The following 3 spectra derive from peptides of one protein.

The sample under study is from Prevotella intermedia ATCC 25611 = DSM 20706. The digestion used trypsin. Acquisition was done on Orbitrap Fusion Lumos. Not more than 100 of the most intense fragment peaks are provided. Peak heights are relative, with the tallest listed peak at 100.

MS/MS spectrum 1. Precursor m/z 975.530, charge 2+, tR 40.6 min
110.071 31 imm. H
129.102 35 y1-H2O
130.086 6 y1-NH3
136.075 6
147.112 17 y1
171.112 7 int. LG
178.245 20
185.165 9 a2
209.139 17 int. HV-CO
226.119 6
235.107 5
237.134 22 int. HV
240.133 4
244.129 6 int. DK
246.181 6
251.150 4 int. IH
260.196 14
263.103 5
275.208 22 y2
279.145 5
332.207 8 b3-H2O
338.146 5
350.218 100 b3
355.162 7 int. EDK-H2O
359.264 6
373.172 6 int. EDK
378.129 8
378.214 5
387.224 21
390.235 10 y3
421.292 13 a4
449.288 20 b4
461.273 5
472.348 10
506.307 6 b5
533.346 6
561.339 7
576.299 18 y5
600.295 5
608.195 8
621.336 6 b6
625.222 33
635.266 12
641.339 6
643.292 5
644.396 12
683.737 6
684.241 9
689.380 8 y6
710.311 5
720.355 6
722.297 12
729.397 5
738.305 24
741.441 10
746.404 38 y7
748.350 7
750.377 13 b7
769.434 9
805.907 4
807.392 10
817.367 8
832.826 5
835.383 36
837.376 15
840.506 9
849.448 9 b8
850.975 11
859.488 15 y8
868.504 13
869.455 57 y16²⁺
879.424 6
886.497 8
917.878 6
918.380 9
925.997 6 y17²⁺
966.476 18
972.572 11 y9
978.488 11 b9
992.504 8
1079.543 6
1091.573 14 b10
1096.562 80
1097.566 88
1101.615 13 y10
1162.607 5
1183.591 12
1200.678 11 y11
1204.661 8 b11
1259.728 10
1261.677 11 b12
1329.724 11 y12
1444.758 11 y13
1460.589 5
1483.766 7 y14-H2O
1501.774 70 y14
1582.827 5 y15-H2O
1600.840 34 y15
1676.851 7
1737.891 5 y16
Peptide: VIHVGDEVELLGLGEDKK
Probability: 0.99

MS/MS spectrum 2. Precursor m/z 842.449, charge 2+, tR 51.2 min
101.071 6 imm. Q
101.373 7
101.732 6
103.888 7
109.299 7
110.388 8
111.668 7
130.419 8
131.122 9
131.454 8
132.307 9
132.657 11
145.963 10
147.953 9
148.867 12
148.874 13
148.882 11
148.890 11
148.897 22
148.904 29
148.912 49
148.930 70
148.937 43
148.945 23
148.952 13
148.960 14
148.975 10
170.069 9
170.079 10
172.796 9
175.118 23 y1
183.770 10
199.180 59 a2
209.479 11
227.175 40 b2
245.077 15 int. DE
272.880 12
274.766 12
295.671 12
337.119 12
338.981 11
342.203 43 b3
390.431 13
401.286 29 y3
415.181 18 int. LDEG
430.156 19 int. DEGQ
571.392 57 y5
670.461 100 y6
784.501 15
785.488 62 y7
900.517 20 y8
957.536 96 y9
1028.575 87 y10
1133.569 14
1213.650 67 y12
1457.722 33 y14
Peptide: LLDEGQAGDN[+0.9840]VGLLLR
Probability: 0.99

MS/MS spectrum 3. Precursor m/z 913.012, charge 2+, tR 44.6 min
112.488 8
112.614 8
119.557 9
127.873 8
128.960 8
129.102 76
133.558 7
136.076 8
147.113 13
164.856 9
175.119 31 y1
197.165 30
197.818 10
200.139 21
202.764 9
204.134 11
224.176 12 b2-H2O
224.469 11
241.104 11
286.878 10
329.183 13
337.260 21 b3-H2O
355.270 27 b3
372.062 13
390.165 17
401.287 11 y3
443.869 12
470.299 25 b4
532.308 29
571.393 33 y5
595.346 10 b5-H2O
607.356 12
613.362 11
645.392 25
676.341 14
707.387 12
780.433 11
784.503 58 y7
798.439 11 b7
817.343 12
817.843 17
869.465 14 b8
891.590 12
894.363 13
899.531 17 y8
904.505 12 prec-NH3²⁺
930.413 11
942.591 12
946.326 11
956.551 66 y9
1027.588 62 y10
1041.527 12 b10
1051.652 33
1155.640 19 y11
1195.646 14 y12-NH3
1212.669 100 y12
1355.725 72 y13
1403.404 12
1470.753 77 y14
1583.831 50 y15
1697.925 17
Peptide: KLLDE[+14.0157]GQAGDNVGLLLR
Probability: 0.90

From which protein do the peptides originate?
Elongation factor Tu (tuf, A0A2G9IHV0).

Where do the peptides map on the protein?
VIHVGDEVELLGLGEDKK (237-254), KLLDEGQAGDNVGLLLR (265-281), LLDEGQAGDNVGLLLR (266-281).

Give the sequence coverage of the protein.
Residue count: 35 covered of 396 total (9%).